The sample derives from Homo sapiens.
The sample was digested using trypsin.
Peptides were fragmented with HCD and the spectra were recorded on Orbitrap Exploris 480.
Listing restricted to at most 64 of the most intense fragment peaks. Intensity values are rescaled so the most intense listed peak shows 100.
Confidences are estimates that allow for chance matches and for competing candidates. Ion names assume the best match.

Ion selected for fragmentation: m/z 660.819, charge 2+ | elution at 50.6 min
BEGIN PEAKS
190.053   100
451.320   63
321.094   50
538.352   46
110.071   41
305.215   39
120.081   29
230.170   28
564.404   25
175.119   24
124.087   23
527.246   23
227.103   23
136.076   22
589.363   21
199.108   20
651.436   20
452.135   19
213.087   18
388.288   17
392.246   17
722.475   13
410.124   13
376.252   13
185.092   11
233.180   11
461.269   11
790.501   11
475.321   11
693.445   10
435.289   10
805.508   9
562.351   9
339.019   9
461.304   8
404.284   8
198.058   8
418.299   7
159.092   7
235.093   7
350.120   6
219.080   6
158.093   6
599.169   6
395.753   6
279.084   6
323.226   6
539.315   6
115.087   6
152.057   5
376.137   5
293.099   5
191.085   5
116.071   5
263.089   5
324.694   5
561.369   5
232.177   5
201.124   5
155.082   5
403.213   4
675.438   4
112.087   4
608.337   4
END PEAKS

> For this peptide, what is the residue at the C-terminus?
K, lysine.

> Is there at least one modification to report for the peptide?
Modified: yes (acetylation on the N-terminus, oxidation on M1, oxidation on M4 and a TMTpro tag on K8).

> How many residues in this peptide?
The peptide is 8 residues long.

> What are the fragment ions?
451.320 y1, 538.352 y2, 651.436 y3, 722.475 y4, 190.053 b1, 321.094 b2, 452.135 b3, 599.169 b4, 805.508 y5-CH4SO, 293.099 a2, 350.120 int MM[Oxidation]A, 410.124 int MMM[Oxidation], 305.215 intact tag

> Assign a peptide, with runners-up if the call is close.
[Acetyl]-M[Oxidation]MMM[Oxidation]ALSK[TMTpro] (0.90) or [Acetyl]-MM[Oxidation]MM[Oxidation]ALSK[TMTpro] (0.05)
The peaks do not settle the modification site.

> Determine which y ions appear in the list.
y1, y2, y3 and y4.

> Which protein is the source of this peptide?
SWI/SNF-related matrix-associated actin-dependent regulator of chromatin subfamily B member 1 (SMARCB1, Q12824), residues 1 to 8.

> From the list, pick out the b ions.
b1, b2, b3 and b4.

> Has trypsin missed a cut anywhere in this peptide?
No missed sites.